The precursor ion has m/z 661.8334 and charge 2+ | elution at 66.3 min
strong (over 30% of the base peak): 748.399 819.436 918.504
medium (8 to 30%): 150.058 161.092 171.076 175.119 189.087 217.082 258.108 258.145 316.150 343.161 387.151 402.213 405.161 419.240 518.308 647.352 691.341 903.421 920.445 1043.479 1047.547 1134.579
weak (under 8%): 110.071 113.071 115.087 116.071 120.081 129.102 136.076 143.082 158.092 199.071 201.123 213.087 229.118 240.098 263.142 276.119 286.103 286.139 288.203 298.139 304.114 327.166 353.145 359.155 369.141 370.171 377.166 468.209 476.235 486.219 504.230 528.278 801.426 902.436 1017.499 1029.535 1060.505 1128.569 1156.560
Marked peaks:
* 175.12 = y1
* 419.24 = y3
* 518.31 = y4
* 647.35 = y5
* 748.40 = y6
* 819.44 = y7
* 918.50 = y8
* 1047.55 = y9
* 1134.58 = y10
* 189.09 = b2
* 276.12 = b3
* 405.16 = b4
* 504.23 = b5
* 158.09 = y1-NH3
* 402.21 = y3-NH3
* 801.43 = y7-H2O
* 1029.54 = y9-H2O
* 171.08 = b2-H2O
* 258.11 = b3-H2O
* 387.15 = b4-H2O
* 486.22 = b5-H2O
* 161.09 = a2
* 377.17 = a4
* 476.24 = a5
* 199.07 = internal SE-H2O
* 201.12 = internal EV-CO
* 217.08 = internal SE
* 229.12 = internal EV
* 286.10 = internal SSE-H2O
* 298.14 = internal SEV-H2O
* 304.11 = internal SSE
* 316.15 = internal SEV
* 120.08 = imm. F
First choice: TSSEVATEVPFR (prob. 0.99)
PTMs: none | Chemical formula: C57H91N15O21 | Calculated mass: 1321.6514 Da | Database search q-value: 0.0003 | Specificity: one end was not made by the enzyme

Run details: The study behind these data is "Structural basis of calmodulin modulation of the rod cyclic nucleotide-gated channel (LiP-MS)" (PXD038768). This one is from Bos taurus. Conditions of this sample: material: rod outer segment membranes. Proteins were proteolysed with trypsin. Instrument used: Orbitrap Exploris 480. Fragmentation used: HCD.